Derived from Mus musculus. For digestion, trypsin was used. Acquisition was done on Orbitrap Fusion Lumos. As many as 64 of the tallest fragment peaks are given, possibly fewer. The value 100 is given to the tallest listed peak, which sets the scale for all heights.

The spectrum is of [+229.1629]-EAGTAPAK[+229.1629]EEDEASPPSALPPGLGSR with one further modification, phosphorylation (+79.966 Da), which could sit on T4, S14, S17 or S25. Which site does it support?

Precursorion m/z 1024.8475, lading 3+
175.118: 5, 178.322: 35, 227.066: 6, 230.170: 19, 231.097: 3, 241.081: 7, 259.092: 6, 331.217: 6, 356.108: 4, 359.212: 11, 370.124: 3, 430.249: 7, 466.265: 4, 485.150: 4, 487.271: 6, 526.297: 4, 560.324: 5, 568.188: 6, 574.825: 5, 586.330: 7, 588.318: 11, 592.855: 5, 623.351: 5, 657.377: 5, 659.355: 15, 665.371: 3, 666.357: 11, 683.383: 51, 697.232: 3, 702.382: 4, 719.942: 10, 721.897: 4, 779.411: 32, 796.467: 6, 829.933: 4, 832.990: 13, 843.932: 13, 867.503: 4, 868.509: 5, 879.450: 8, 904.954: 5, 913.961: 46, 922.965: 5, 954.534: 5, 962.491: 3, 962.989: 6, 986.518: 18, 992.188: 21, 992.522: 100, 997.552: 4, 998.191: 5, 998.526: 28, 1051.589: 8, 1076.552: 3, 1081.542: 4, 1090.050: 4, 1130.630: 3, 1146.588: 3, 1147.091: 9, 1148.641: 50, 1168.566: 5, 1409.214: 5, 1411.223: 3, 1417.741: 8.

The peptide is [+229.1629]-EAGTAPAK[+229.1629]EEDEAS[+79.9663]PPSALPPGLGSR; the site is S14. It is S14, and not S17, that fits y(10) at 954.534, y(11) at 1051.589 and y(12) at 1148.641. On the basis of b(5) at 659.355, b(11)^2 at 779.411 and b(12)^2 at 843.932, the site that fits is S14, not T4. y(7) at 683.383, y(11) at 1051.589 and y(12) at 1148.641 can be explained by S14 but not by S25.

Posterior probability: 99%
Assigned peaks: 175.12 = y(1), 586.33 = y(6), 683.38 = y(7), 796.47 = y(8), 867.50 = y(9), 954.53 = y(10), 1051.59 = y(11), 526.30 = y(11)^2, 1148.64 = y(12), 574.83 = y(12)^2, 359.21 = b(1), 430.25 = b(2), 487.27 = b(3), 588.32 = b(4), 659.36 = b(5), 592.86 = b(8)^2, 657.38 = b(9)^2, 721.90 = b(10)^2, 779.41 = b(11)^2, 843.93 = b(12)^2, 879.45 = b(13)^2, 665.37 = y(7)-H2O, 666.36 = y(7)-NH3, 1130.63 = y(12)-H2O, 1417.74 = y(15)-H3PO4, 913.96 = b(14)-H3PO4^2, 962.49 = b(15)-H3PO4^2, 1090.05 = b(18)-H3PO4^2, 1146.59 = b(19)-H3PO4^2, 331.22 = a(1), 560.32 = a(4), 992.19 = parent-H3PO4^3, 231.10 = int. EE-CO, 241.08 = int. EE-H2O, 259.09 = int. EE, 466.27 = int. PPSAL, 230.17 = whole tag, 962.99 = b(15)-H3PO4^2 13C, 1147.09 = b(19)-H3PO4^2 13C